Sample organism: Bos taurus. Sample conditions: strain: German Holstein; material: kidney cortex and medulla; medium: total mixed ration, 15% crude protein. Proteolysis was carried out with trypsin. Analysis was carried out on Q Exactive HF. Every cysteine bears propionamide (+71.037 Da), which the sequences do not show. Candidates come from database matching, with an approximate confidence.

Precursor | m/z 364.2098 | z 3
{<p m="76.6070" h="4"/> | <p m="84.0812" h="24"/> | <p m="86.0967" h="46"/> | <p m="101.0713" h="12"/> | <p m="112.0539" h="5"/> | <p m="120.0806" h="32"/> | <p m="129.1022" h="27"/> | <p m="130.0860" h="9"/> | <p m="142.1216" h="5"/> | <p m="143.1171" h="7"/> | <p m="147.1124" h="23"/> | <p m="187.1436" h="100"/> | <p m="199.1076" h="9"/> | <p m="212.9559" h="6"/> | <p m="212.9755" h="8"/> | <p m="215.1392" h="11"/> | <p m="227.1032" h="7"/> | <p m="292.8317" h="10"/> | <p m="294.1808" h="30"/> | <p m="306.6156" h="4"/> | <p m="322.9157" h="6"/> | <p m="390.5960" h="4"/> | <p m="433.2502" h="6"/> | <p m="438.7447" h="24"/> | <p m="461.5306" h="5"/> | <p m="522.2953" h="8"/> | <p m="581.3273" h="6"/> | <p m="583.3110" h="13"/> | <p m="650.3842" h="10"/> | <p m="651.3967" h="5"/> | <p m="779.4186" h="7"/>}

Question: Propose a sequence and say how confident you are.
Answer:
* TLPEKLDFK (prob. 99%)

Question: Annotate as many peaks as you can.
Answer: 84.0812 -> imm. K-NH3; 86.0967 -> imm. L/I; 120.0806 -> imm. F; 129.1022 -> y1-H2O; 130.0860 -> y1-NH3; 147.1124 -> y1; 187.1436 -> a2; 199.1076 -> int(PE-CO); 215.1392 -> b2; 227.1032 -> int(PE); 292.8317 -> y7+++; 294.1808 -> y2; 438.7447 -> y7++; 522.2953 -> y4; 583.3110 -> int(PEKLD); 650.3842 -> y5; 779.4186 -> y6